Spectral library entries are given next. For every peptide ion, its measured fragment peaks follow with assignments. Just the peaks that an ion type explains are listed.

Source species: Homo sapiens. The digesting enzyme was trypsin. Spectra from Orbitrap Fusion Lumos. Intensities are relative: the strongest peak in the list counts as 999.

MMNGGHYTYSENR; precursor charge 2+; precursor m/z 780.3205
175.119 120 y1
235.093 278 a2
263.088 112 b2
289.163 280 y2
366.155 66 internal NGGH
505.239 225 y4
535.241 149 y8++
592.260 91 y10++
600.238 140 a6
628.233 216 b6
640.764 92 y11-NH3++
649.284 281 y11++
668.299 241 y5
714.803 147 y12++
769.349 722 y6
771.803 121 p-NH3++
791.296 82 b7
915.379 89 y7-NH3
932.412 999 y7
1069.469 272 y8
1126.499 161 y9
1183.510 258 y10
1280.533 135 y11-NH3
1297.561 337 y11
ID confidence: 99%

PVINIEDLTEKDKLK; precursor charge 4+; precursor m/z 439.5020
147.112 310 y1
169.133 506 a2
187.143 191 internal LT-CO
197.128 593 b2
200.138 171 internal IN-CO
215.138 211 internal LT
228.134 140 internal IN
245.077 97 internal ED
260.197 119 y2
310.213 299 b3
388.289 84 y3
407.230 86 b4-NH3
422.248 87 y7-H2O++
424.255 999 b4
431.253 207 y7++
478.791 79 y8-H2O++
485.308 86 y4-H2O
487.797 172 y8++
503.319 147 y4
536.309 144 y9-H2O++
537.336 245 b5
545.311 400 y9++
600.826 381 y10-H2O++
609.829 217 y10++
631.410 125 y5
760.451 96 y6
861.507 352 y7
ID confidence: 99%

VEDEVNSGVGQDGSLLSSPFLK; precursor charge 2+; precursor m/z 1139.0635
202.081 139 internal NS
229.118 226 b2
245.077 250 internal ED
245.128 150 internal PF
260.197 198 y2
344.145 518 b3
374.119 146 internal EDE
455.177 152 b4-H2O
458.188 101 internal DEVN
473.188 557 b4
504.317 660 y4
591.349 319 y5
678.381 442 y6
791.469 234 y7
1048.598 262 y10
1163.628 416 y11
1291.699 108 y12
1348.709 999 y13
1504.799 424 y15
1591.828 258 y16
1592.830 318 y16 isotope
1705.870 324 y17
ID confidence: 99%